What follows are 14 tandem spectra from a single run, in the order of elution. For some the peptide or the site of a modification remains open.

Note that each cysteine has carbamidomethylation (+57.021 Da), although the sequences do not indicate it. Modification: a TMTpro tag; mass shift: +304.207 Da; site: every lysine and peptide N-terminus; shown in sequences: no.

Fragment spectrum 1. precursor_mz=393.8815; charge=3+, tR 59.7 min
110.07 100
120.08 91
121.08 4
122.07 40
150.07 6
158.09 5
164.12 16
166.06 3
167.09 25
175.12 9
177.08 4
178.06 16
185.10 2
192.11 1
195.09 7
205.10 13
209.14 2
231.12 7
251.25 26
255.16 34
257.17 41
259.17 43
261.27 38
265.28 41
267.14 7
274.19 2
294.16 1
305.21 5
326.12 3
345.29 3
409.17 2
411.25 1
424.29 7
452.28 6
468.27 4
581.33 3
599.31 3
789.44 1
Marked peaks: 175.12 y1 +R, 274.19 y2 +V, 411.25 y3 +H, 468.27 y4 +G, 599.31 y5 +M, 452.28 b1 +F, 581.33 b2 +E, 158.09 y1-NH3, 424.29 a1, 294.16 internal-GHV, 110.07 immonium H, 120.08 immonium F, 305.21 intact tag
ID: FEMGHVR 0.99
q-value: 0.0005

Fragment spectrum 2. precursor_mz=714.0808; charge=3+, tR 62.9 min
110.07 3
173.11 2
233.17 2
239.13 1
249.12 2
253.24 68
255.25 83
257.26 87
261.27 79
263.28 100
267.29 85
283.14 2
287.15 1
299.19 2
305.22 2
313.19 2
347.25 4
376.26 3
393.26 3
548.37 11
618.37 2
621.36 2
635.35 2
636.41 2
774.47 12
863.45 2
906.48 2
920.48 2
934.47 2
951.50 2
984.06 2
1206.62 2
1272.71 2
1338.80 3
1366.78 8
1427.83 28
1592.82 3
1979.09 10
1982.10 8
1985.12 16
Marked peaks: 548.37 y2 +PK, 774.47 y4 +PE, 376.26 b1 +A, 635.35 b3 +MQ, 934.47 b6 +NNA, 1366.78 b7 +K, 906.48 a6
ID: AMQNNAKPEPK 0.90
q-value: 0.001 | From protein: Proteasomal ubiquitin receptor ADRM1 (Adrm1, G3HGW5) | Location: 380-390

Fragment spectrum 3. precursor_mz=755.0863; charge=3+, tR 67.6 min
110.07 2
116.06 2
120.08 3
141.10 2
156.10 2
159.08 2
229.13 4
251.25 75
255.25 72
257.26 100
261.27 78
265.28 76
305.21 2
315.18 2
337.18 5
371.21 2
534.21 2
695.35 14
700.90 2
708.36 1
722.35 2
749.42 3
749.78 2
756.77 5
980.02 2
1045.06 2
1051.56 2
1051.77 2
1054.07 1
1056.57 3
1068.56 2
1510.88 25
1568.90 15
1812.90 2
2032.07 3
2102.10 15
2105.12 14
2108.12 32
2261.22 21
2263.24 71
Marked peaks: 700.90 y6++, 1568.90 y8 +PA, 695.35 b4, 1812.90 b11, 749.42 parent-NH3+++, 2263.24 parent
ID: TSSDPACVEKEK 0.90
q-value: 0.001

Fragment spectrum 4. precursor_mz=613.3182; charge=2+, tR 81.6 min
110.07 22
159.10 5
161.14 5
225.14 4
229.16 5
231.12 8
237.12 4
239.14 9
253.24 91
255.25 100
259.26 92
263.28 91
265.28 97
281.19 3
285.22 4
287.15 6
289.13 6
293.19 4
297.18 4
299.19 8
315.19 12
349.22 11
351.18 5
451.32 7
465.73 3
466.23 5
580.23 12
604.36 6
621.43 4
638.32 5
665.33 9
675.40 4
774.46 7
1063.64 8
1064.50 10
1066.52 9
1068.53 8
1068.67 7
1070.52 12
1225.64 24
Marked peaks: 580.23 y5, 1225.64 parent
ID: IIDGMCGR 0.60

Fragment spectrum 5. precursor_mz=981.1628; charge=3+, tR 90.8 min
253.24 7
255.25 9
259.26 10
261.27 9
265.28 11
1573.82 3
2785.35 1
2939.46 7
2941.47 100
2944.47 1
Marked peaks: 2941.47 parent
ID: DVDECSMKPSVCGSAVCK 0.60

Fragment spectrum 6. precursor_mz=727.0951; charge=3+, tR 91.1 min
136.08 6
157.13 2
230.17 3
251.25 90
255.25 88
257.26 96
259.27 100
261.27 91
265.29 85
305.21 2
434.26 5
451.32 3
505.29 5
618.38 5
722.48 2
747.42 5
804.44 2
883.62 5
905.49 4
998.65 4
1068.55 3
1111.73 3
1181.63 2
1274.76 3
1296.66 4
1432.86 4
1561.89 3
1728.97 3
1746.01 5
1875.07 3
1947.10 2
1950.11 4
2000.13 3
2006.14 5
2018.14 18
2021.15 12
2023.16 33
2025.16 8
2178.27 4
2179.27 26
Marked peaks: 451.32 y1 +K, 883.62 y2 +K, 998.65 y3 +D, 1111.73 y4 +I, 1432.86 y7 +GTY, 434.26 b1 +E, 505.29 b2 +A, 618.38 b3 +I, 747.42 b4 +E, 804.44 b5 +G, 905.49 b6 +T, 1068.55 b7 +Y, 1181.63 b8 +I, 1296.66 b9 +D, 1728.97 b10 +K, 2179.27 parent, 136.08 immonium Y, 305.21 intact tag
ID: EAIEGTYIDKK 0.90
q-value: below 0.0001 | From protein: Small ribosomal subunit protein uS17 (Rps11, G3I004) | Location: 49-59

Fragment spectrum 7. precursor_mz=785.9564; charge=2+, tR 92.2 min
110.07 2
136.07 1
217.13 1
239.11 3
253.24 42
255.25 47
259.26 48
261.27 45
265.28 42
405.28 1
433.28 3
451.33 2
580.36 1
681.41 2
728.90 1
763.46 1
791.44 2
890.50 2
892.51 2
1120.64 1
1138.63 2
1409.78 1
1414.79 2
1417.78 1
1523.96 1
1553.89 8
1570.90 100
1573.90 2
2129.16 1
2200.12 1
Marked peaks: 451.33 y1 +K, 580.36 y2 +E, 681.41 y3 +T, 1138.63 y7, 433.28 b2 +GA, 791.44 b5 +PFN, 890.50 b6 +V, 763.46 y4-NH3, 1120.64 y7-H2O, 405.28 a2, 1570.90 parent
ID: GAPFNVTEK 0.90
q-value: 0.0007 | From protein: Probable RNA-binding protein 19 (Rbm19, G3GU41) | Location: 299-307

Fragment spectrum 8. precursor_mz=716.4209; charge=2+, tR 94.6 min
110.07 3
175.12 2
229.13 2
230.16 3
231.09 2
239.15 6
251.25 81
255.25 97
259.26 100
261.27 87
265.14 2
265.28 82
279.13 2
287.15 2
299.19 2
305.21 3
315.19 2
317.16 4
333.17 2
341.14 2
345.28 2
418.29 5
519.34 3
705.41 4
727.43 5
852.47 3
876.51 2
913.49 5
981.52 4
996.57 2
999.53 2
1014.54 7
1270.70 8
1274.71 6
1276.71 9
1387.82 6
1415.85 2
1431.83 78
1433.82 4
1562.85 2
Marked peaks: 727.43 y3 +FEK, 1014.54 y6 +GET, 418.29 b1 +I, 705.41 b4 +GET, 852.47 b5 +F, 981.52 b6 +E, 1431.83 parent, 305.21 intact tag
ID: IGETFEK 0.90
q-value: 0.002

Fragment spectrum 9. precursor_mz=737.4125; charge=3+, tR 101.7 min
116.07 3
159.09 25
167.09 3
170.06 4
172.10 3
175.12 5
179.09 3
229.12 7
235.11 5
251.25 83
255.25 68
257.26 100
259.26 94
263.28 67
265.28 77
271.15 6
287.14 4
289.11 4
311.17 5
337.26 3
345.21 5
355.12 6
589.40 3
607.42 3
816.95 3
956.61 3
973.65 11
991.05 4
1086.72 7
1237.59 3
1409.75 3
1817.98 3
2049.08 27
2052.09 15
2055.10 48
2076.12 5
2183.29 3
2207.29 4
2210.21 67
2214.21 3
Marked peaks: 175.12 y1 +R, 607.42 y2 +K, 973.65 y6, 1086.72 y7 +L, 816.95 y11++, 1237.59 b7, 956.61 y6-NH3, 2210.21 parent, 159.09 immonium W
ID: SWCQEELPVAVKR 0.90
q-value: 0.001

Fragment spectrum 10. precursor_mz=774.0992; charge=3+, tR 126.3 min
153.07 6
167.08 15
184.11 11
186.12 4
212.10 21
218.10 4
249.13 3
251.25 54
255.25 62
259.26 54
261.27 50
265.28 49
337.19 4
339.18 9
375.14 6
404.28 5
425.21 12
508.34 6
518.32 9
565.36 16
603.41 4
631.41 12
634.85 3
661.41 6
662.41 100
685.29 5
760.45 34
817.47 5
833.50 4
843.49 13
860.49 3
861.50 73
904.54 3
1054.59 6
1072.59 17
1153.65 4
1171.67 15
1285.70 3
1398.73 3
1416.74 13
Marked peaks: 508.34 y2 +GK, 565.36 y3 +G, 662.41 y4 +P, 904.54 y6 +EI, 404.28 b1 +V, 518.32 b2 +N, 631.41 b3 +I, 760.45 b4 +E, 861.50 b5 +T, 1072.59 b7 +PN, 1171.67 b8 +V, 1285.70 b9 +N, 1416.74 b10 +M, 843.49 b5-H2O, 1054.59 b7-H2O, 1153.65 b8-H2O, 1398.73 b10-H2O, 603.41 a3, 833.50 a5, 184.11 internal-PN-CO, 212.10 internal-PN, 375.14 internal-NME, 425.21 internal-PNVN, 685.29 internal-PNVNME
ID: VNIETPNVNMEIPGGK 0.99
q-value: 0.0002

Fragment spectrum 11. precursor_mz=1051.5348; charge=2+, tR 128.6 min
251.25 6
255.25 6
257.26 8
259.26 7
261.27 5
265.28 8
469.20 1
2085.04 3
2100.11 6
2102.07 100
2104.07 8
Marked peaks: 2102.07 parent
ID: MNDLTIIQTTQGFCR 0.60

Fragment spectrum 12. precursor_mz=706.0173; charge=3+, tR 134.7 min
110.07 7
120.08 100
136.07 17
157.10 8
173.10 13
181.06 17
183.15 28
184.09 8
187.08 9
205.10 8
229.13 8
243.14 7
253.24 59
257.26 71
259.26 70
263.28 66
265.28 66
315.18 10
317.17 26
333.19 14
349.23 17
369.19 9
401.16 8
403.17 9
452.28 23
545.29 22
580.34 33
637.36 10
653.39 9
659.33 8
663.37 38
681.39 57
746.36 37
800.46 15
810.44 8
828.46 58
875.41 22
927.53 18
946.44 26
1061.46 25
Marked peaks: 545.29 y4, 659.33 y5 +N, 746.36 y6 +S, 875.41 y7 +E, 946.44 y8 +A, 1061.46 y9 +D, 452.28 b1 +F, 580.34 b2 +Q, 681.39 b3 +T, 828.46 b4 +F, 927.53 b5 +V, 663.37 b3-H2O, 810.44 b4-H2O, 653.39 a3, 800.46 a4, 120.08 immonium F
ID: FQTFVQDAESNPLCR 0.99
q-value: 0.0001

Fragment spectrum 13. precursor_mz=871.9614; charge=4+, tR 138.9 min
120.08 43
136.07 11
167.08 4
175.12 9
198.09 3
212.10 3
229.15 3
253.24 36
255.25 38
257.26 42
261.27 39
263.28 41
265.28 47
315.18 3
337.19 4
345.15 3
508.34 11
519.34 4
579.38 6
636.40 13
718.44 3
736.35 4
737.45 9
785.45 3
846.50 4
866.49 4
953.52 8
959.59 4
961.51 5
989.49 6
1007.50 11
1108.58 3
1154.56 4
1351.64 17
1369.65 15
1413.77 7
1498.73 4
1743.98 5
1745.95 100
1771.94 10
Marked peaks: 508.34 y2 +GK, 579.38 y3 +A, 1413.77 y11, 1771.94 y14 +PNF, 989.49 y24+++, 519.34 b2 +LT, 718.44 b4 +QA, 846.50 b5 +Q, 959.59 b6 +I, 120.08 immonium F, 136.07 immonium Y
ID: LTQAQIFEYSDIPNFPQSTVQGHAGK 0.85
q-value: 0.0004

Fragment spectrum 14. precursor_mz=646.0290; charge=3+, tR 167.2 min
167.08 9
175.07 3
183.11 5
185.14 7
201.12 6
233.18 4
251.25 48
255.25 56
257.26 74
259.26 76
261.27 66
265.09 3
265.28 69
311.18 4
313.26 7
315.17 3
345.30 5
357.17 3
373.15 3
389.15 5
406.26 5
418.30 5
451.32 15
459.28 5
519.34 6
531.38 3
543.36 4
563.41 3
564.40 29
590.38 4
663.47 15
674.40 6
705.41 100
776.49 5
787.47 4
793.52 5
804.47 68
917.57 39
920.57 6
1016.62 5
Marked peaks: 543.36 y5, 674.40 y6 +M, 787.47 y7 +L, 418.30 b1 +L, 531.38 b2 +L, 804.47 b5 +DTG
ID: LLDTGETDLMLAALR 0.90
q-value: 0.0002

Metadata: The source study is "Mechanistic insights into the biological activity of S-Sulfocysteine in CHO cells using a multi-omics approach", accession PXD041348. Organism(s): Cricetulus griseus. The protein sample was treated with trypsin for digestion. Data were collected on timsTOF Pro.